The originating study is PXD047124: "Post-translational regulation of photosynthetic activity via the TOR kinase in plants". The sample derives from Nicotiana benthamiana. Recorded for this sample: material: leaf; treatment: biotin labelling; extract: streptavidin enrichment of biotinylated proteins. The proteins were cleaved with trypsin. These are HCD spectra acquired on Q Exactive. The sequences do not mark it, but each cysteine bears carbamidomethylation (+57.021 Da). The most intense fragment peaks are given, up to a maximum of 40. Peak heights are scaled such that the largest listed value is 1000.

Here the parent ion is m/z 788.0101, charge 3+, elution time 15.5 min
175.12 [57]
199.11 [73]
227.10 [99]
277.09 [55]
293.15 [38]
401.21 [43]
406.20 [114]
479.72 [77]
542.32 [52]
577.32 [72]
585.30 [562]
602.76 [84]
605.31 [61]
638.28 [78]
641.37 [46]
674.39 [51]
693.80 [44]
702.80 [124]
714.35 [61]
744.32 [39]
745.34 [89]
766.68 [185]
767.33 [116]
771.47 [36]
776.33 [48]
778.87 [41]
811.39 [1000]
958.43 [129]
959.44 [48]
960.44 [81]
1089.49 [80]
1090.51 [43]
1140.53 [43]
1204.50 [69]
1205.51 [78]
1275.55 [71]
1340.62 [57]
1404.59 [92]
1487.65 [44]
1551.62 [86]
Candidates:
1) LSTRM(ox)PEEEDAEM(ox)PEPSPER (very strong, 99%)
Calculated monoisotopic mass: 2361.0101 Da
Precursor error: -0.7 ppm
Stretches of unproven order: L1-M5, P6-E8, P16-S17, P18-E19
Annotated peaks:
175.12 [57] (y1)
199.11 [73] (int PE-CO)
227.10 [99] (int PE)
277.09 [55] (int EM(ox))
293.15 [38] (y5^2)
401.21 [43] (y3)
406.20 [114] (y7^2)
479.72 [77] (y8^2)
542.32 [52] (?)
577.32 [72] (?)
585.30 [562] (y5)
602.76 [84] (b10^2)
605.31 [61] (b5)
638.28 [78] (b11^2)
641.37 [46] (?)
674.39 [51] (?)
693.80 [44] (b12-H2O^2)
702.80 [124] (b12^2)
714.35 [61] (y6)
744.32 [39] (?)
745.34 [89] (?)
766.68 [185] (precursor-CH4SO^3)
767.33 [116] (?)
771.47 [36] (?)
776.33 [48] (b13^2)
778.87 [41] (?)
811.39 [1000] (y7)
958.43 [129] (y8)
959.44 [48] (?)
960.44 [81] (b8)
1089.49 [80] (b9)
1090.51 [43] (?)
1140.53 [43] (?)
1204.50 [69] (b10)
1205.51 [78] (b10 13C)
1275.55 [71] (b11)
1340.62 [57] (?)
1404.59 [92] (b12)
1487.65 [44] (?)
1551.62 [86] (b13)